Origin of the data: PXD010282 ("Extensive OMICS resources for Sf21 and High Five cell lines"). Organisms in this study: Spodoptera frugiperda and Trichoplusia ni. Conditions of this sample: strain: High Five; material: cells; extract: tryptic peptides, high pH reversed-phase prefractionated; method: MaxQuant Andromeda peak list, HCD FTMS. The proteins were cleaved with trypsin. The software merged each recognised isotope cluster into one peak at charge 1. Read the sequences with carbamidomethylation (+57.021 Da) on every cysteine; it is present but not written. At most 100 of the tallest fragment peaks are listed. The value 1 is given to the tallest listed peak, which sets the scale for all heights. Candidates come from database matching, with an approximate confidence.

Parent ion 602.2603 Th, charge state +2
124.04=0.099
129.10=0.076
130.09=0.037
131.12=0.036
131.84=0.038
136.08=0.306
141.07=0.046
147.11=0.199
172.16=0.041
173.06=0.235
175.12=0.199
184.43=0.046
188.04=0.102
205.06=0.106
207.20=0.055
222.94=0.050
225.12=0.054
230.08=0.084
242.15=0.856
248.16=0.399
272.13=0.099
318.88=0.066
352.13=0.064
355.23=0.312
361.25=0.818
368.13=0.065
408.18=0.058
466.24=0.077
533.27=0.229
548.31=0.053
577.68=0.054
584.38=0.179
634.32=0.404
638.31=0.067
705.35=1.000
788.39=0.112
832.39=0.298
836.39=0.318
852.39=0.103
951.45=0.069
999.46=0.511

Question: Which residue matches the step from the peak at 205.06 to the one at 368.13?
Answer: The difference is 163.07, which corresponds to tyrosine (Y), residue mass 163.06.

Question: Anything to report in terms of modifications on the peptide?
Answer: Yes, report oxidation on M2.

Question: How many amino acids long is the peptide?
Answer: 11 residues in total.

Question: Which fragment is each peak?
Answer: immonium Y = 136.08; b2-CH4SO = 141.07; y1 = 175.12; b2 = 205.06; internal GVD = 272.13; b3 = 368.13; y5 = 533.27; y6 = 634.32; y7 = 705.35; y8 = 836.39; y9 = 999.46

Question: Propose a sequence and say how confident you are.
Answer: GM[Oxidation]YMATSGVDR (99%)